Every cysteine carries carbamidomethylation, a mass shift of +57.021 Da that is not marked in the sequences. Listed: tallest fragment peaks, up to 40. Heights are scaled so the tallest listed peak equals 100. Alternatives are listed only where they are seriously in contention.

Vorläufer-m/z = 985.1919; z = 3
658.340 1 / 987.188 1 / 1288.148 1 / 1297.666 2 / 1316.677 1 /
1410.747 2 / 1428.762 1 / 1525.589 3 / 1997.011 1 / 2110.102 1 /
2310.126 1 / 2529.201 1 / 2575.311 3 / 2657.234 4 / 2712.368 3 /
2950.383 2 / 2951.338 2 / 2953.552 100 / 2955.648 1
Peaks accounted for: y23 at 2575.31 | y23++ at 1288.15 | y24 +H at 2712.37 | b18 at 1997.01 | b19 +L at 2110.10 | p at 2953.55
Ranking: {"IKHPSEFCAVGDKLDVTVLELDIQAR": 0.60}
Observed mass: 2952.554 Da

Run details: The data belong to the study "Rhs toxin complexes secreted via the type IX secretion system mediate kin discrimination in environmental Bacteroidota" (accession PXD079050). Sample origin: Chryseobacterium nematophagum. The sample: material: culture supernatant (secreted proteins); genotype: wild type; time: overnight culture; extract: TCA precipitation. Digested with trypsin. Instrument: timsTOF HT.